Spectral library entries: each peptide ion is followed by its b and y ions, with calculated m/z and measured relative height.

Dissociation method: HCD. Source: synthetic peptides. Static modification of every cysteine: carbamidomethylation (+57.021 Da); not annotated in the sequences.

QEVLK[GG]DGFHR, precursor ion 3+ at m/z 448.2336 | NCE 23
156.593 [30] <y2++>
175.119 [130] <y1+>
258.108 [120] <b2+>
258.638 [370] <y4++>
312.178 [130] <y2+>
316.151 [190] <y5++>
356.703 [20] <b5++>
357.177 [50] <b3+>
437.220 [1000] <y6++>
459.246 [150] <y3+>
470.261 [30] <b4+>
493.762 [830] <y7++>
516.268 [310] <y4+>
543.296 [770] <y8++>
584.791 [20] <b9++>
607.817 [170] <y9++>
631.295 [390] <y5+>
827.426 [10] <b6+>
873.433 [40] <y6+>

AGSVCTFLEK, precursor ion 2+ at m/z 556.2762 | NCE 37
129.066 [200] <b2+>
147.113 [230] <y1+>
216.098 [300] <b3+>
276.155 [270] <y2+>
315.166 [20] <b4+>
389.239 [310] <y3+>
399.197 [80] <y6++>
448.731 [20] <y7++>
536.308 [260] <y4+>
637.356 [380] <y5+>
797.386 [1000] <y6+>
896.455 [170] <y7+>
983.487 [70] <y8+>
1040.508 [80] <y9+>

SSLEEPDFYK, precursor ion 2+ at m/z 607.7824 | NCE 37
147.113 [220] <y1+>
175.071 [240] <b2+>
288.155 [60] <b3+>
310.176 [390] <y2+>
335.166 [60] <y5++>
417.198 [30] <b4+>
457.245 [430] <y3+>
572.271 [130] <y4+>
669.324 [1000] <y5+>
798.367 [180] <y6+>
927.409 [290] <y7+>
1040.494 [90] <y8+>

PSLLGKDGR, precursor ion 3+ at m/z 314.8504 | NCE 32
175.119 [150] <y1+>
185.092 [200] <b2+>
232.140 [1000] <y2+>
238.135 [30] <y4++>
266.646 [120] <y5++>
298.176 [110] <b3+>
323.188 [170] <y6++>
347.167 [580] <y3+>
379.730 [30] <y7++>
475.262 [90] <y4+>
532.284 [880] <y5+>
645.368 [590] <y6+>

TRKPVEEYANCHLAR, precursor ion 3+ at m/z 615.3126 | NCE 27
175.119 [250] <y1+>
246.156 [350] <y2+>
248.653 [170] <y4++>
258.156 [120] <b2+>
291.690 [60] <b5++>
328.668 [210] <y5++>
356.211 [100] <b6++>
359.240 [400] <y3+>
385.690 [340] <y6++>
386.251 [110] <b3+>
420.732 [350] <b7++>
421.208 [340] <y7++>
496.299 [460] <y4+>
502.264 [440] <b8++>
502.740 [500] <y8++>
537.783 [400] <b9++>
567.261 [130] <y9++>
582.372 [150] <b5+>
594.804 [240] <b10++>
631.783 [70] <y10++>
656.330 [520] <y5+>
674.819 [110] <b11++>
711.415 [190] <b6+>
729.843 [220] <y12++>
743.349 [240] <b12++>
770.373 [1000] <y6+>
793.891 [130] <y13++>
799.891 [210] <b13++>
835.409 [150] <b14++>
840.457 [310] <b7+>
841.410 [730] <y7+>
1003.521 [150] <b8+>
1004.473 [280] <y8+>
1074.558 [110] <b9+>
1133.516 [120] <y9+>
1188.601 [80] <b10+>
1262.558 [50] <y10+>
1348.631 [30] <b11+>

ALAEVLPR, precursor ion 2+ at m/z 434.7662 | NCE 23
175.119 [30] <y1+>
185.128 [600] <b2+>
256.166 [180] <b3+>
272.172 [140] <y2+>
342.706 [210] <y6++>
385.208 [100] <b4+>
385.256 [260] <y3+>
399.248 [90] <y7++>
484.324 [350] <y4+>
597.361 [30] <b6+>
613.367 [340] <y5+>
684.404 [1000] <y6+>

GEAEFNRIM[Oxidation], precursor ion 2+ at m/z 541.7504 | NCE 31
166.053 [210] <y1+>
187.071 [740] <b2+>
258.108 [240] <b3+>
279.137 [80] <y2+>
348.679 [60] <y5++>
387.151 [50] <b4+>
435.238 [130] <y3+>
549.281 [470] <y4+>
696.350 [1000] <y5+>
804.363 [160] <b7+>
825.392 [450] <y6+>
896.429 [560] <y7+>
917.448 [50] <b8+>

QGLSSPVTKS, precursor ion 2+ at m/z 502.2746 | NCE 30
106.050 [160] <y1+>
186.087 [240] <b2+>
234.145 [370] <y2+>
266.160 [160] <y5++>
299.171 [270] <b3+>
309.676 [60] <y6++>
335.193 [520] <y3+>
353.193 [30] <y7++>
386.203 [40] <b4+>
409.735 [30] <y8++>
434.261 [130] <y4+>
449.753 [90] <b9++>
473.235 [30] <b5+>
531.314 [1000] <y5+>
618.346 [490] <y6+>
669.357 [70] <b7+>
705.378 [650] <y7+>
770.404 [40] <b8+>
818.462 [180] <y8+>
875.483 [180] <y9+>

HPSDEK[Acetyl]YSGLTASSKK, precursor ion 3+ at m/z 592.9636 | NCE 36
147.113 [130] <y1+>
235.119 [750] <b2+>
275.208 [150] <y2+>
311.182 [70] <y6++>
362.240 [190] <y3+>
367.724 [20] <y7++>
368.667 [180] <b6++>
396.235 [30] <y8++>
437.178 [100] <b4+>
439.751 [80] <y9++>
449.272 [330] <y4+>
493.714 [30] <b8++>
520.309 [430] <y5+>
522.225 [20] <b9++>
566.221 [230] <b5+>
621.357 [970] <y6+>
708.326 [80] <b13++>
734.441 [140] <y7+>
736.326 [1000] <b6+>
791.462 [660] <y8+>
820.412 [90] <y15++>
878.494 [830] <y9+>
899.389 [180] <b7+>
986.421 [30] <b8+>
1041.557 [270] <y10+>
1043.443 [250] <b9+>

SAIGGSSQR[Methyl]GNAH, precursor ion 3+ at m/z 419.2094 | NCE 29
156.077 [330] <y1+>
159.076 [140] <b2+>
227.114 [40] <y2+>
272.160 [10] <b3+>
392.196 [30] <y7++>
398.178 [20] <y4+>
435.712 [50] <y8++>
464.223 [150] <y9++>
492.734 [1000] <y10++>
549.276 [230] <y11++>
568.295 [10] <y5+>
696.354 [10] <y6+>
783.386 [30] <y7+>
927.439 [20] <y9+>
984.461 [50] <y10+>

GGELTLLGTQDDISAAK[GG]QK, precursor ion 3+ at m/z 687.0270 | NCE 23
115.050 [50] <b2+>
147.113 [30] <y1+>
244.093 [210] <b3+>
275.171 [30] <y2+>
330.195 [10] <y5++>
357.177 [140] <b4+>
373.711 [40] <y6++>
458.225 [150] <b5+>
517.309 [70] <y3+>
571.309 [170] <b6+>
588.346 [110] <y4+>
609.310 [90] <y10++>
659.383 [110] <y5+>
659.833 [130] <y11++>
684.393 [200] <b7+>
688.344 [1000] <y12++>
741.414 [30] <b8+>
744.886 [840] <y13++>
746.416 [360] <y6+>
801.428 [530] <y14++>
842.462 [10] <b9+>
851.952 [700] <y15++>
859.500 [60] <y7+>
908.494 [190] <y16++>
974.527 [40] <y8+>
1089.553 [90] <y9+>
1200.574 [70] <b12+>
1217.612 [20] <y10+>
1375.681 [20] <y12+>

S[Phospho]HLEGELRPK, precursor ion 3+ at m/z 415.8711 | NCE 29
147.113 [290] <y1+>
244.166 [410] <y2+>
257.179 [800] <y4++>
305.065 [130] <b2+>
321.700 [30] <y5++>
350.211 [160] <y6++>
400.267 [650] <y3+>
414.732 [90] <y7++>
418.149 [80] <b3+>
471.274 [130] <y8++>
513.351 [1000] <y4+>
539.804 [30] <y9++>
547.191 [50] <b4+>
604.213 [60] <b5+>
642.393 [120] <y5+>
699.415 [420] <y6+>
828.457 [100] <y7+>

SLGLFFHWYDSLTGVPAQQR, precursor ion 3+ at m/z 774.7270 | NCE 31
175.119 [40] <y1+>
201.123 [130] <b2+>
258.145 [70] <b3+>
300.167 [280] <y5++>
371.229 [10] <b4+>
431.236 [30] <y3+>
502.273 [60] <y4+>
599.326 [1000] <y5+>
677.317 [30] <b11++>
698.394 [60] <y6+>
755.416 [260] <y7+>
802.425 [30] <b7+>
856.464 [220] <y8+>
988.504 [40] <b8+>
1151.567 [30] <b9+>
1266.594 [50] <b10+>
1353.626 [60] <b11+>
1466.710 [10] <b12+>

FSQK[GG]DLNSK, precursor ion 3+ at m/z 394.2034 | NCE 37
147.113 [520] <y1+>
234.145 [1000] <y2+>
235.108 [140] <b2+>
348.188 [860] <y3+>
461.272 [580] <y4+>
576.299 [910] <y5+>
818.437 [100] <y6+>